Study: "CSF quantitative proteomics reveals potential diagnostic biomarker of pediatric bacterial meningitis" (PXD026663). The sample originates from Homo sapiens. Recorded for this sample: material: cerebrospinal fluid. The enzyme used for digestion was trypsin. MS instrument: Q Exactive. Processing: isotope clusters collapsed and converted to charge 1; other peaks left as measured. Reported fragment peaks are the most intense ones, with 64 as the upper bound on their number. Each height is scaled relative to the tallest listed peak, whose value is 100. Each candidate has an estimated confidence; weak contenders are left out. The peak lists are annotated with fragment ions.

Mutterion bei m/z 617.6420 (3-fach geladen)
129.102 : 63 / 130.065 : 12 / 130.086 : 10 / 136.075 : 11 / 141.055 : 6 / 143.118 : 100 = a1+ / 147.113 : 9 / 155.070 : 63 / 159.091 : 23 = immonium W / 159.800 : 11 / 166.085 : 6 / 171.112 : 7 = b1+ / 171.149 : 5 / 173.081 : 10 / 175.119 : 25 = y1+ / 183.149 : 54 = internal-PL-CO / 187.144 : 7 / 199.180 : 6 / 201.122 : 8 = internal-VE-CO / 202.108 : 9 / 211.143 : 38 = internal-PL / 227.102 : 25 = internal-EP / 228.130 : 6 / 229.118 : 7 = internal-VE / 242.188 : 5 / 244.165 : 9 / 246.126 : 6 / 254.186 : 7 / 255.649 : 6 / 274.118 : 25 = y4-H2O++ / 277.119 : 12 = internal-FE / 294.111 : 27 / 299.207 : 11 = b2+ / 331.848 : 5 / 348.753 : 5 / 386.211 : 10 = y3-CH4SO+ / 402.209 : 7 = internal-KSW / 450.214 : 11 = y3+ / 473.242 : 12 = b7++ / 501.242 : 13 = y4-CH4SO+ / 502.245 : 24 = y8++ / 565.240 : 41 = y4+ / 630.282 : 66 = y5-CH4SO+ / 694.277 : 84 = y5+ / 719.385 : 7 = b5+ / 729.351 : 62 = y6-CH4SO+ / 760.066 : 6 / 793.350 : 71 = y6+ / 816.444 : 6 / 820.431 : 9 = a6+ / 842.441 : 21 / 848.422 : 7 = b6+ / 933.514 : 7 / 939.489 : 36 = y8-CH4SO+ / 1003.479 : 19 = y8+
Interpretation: [Carbamidomethyl]-LKSWFEPLVEDM[Oxidation]QR
Reliability: low
Alternative assignments: LK[Carbamidomethyl]SWFEPLVEDM[Oxidation]QR (low)
The peaks do not settle the modification site.
From protein: Apolipoprotein E (APOE, P02649)